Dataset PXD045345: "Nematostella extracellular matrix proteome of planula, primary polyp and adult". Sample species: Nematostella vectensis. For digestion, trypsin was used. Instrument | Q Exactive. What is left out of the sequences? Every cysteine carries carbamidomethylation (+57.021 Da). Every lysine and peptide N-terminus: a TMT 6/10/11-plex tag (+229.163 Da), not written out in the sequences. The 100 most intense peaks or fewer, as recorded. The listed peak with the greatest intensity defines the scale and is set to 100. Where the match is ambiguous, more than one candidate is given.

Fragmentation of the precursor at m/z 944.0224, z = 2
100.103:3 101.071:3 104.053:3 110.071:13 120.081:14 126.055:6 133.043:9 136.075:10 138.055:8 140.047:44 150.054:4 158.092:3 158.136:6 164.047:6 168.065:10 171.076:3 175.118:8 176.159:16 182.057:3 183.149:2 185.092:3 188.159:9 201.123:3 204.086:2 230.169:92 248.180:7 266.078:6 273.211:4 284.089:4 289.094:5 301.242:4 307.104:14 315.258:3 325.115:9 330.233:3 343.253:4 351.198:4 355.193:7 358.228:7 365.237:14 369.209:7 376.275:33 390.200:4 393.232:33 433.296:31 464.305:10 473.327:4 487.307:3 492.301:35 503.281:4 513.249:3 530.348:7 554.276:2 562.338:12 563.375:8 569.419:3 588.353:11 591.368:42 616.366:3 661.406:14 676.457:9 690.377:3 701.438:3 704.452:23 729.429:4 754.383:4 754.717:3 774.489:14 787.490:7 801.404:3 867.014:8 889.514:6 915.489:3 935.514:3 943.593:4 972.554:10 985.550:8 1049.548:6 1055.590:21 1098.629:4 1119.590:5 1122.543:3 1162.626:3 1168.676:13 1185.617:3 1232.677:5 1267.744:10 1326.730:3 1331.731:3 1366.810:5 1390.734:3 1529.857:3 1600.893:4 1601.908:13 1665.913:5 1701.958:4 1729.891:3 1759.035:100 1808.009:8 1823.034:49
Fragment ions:
mz,ion
230.169,intact tag
591.368,b(3)
492.301,b(2)
393.232,b(1)
376.275,y(1)
433.296,y(2)
704.452,b(4)
365.237,a(1)
661.406,y(4)
774.489,y(5)
562.338,y(3)
972.554,y(7)-CH4SO
464.305,a(2)
136.075,imm. Y
676.457,a(4)
563.375,a(3)
787.490,b(5)-CH4SO
889.514,y(6)
1049.548,b(7)-CH4SO
1232.677,y(9)-CH4SO
1119.590,y(8)-CH4SO
935.514,p-NH3(2+)
104.053,imm. M
Assignment: YVVIM[Oxidation]M[Oxidation]DIVEGK (confidence 0.99)
PTMs: oxidation on M5 and oxidation on M6 | Theoretical neutral mass: 1886.0299 Da | Error: +0.2 ppm | Intensity explained: 41% | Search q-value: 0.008 | Source protein: Protein kinase domain-containing protein (NEMVEDRAFT_v1g205307, A7S1E1) | Species: Nematostella vectensis | Stretches of unproven order: none